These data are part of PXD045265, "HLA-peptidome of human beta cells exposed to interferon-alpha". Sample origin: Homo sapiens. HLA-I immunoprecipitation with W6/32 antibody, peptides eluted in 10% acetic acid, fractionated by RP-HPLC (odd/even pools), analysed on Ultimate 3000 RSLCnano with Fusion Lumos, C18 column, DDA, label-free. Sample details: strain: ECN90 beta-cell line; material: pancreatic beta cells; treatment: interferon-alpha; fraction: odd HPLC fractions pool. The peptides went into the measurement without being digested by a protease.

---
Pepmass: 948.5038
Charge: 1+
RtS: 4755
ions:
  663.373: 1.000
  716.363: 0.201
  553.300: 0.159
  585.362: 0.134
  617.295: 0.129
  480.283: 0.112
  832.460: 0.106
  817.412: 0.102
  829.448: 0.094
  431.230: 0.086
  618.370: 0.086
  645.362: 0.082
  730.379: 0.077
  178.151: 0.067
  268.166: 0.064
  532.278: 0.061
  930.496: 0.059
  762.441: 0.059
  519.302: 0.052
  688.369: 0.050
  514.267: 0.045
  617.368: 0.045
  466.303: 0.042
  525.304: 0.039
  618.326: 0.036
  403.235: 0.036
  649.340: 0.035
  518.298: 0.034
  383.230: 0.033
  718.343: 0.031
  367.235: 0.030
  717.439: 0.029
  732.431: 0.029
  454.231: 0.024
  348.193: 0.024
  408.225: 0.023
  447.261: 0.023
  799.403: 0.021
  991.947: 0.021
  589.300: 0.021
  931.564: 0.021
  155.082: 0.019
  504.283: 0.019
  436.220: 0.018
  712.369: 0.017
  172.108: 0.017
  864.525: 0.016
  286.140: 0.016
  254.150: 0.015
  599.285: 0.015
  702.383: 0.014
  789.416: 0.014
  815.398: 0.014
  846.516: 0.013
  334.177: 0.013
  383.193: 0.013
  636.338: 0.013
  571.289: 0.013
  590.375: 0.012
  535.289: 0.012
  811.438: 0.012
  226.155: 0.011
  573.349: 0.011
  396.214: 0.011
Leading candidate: EGVPAYISL
Estimated probability: 0.90
Alternatives: none
Elemental formula: C44H69N9O14
Error: +0.1 ppm
Explained intensity: 52%
Cleavages seen: 7 of 8
Fragment ions: 663.373: y6, 762.441: y7, 286.140: b3, 383.193: b4, 454.231: b5, 617.295: b6, 730.379: b7, 817.412: b8, 645.362: y6-H2O, 436.220: b5-H2O, 599.285: b6-H2O, 712.369: b7-H2O, 799.403: b8-H2O, 589.300: a6, 702.383: a7, 789.416: a8, 930.496: parent-H2O, 254.150: int. GVP, 268.166: int. VPA, 348.193: int. AYI, 431.230: int. VPAY, 532.278: int. PAYIS